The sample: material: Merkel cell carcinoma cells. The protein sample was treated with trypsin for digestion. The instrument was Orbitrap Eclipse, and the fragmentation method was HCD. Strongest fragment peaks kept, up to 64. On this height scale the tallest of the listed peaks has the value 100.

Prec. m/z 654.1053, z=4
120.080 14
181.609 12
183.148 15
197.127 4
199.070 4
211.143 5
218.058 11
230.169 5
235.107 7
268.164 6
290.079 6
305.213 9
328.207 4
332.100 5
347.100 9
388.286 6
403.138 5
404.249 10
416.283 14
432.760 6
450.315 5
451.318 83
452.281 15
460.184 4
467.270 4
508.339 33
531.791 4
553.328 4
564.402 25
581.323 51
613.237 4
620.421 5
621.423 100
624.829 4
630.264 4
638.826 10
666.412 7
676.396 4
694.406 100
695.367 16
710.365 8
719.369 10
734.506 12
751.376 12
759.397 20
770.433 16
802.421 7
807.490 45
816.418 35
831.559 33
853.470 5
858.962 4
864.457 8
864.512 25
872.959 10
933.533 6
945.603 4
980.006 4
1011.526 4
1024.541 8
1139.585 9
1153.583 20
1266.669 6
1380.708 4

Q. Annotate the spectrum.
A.
451.318,y1 +K[TMTpro]
564.402,y2 +L
621.423,y3 +G
734.506,y4 +L
831.559,y5 +P
416.283,y5++
945.603,y6 +N
452.281,b1 +[TMTpro]-F
581.323,b2 +E
694.406,b3 +L
807.490,b4 +L
864.512,b5 +G
1024.541,b6 +C[Carbamidomethyl]
1153.583,b7 +E
1266.669,b8 +L
1380.708,b9 +N
676.396,b3-H2O
553.328,a2
666.412,a3
183.148,int(PL-CO)
211.143,int(PL)
218.058,int(GC[Carbamidomethyl])
268.164,int(PLG)
290.079,int(C[Carbamidomethyl]E)
332.100,int(NGC[Carbamidomethyl])
347.100,int(GC[Carbamidomethyl]E)
403.138,int(NGC[Carbamidomethyl]A)
460.184,int(LGC[Carbamidomethyl]E)
120.080,Imm-F
305.213,intact tag

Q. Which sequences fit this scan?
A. [TMTpro]-FELLGC[Carbamidomethyl]ELNGC[Carbamidomethyl]ANPLGLK[TMTpro]
P(correct): 99%
Other candidates: none in contention

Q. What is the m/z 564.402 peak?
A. For m/z 564.402, the assignment is y2: the last 2 residues (LK), charge 1+.

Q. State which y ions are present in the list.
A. y1, y2, y3, y4, y5 and y6.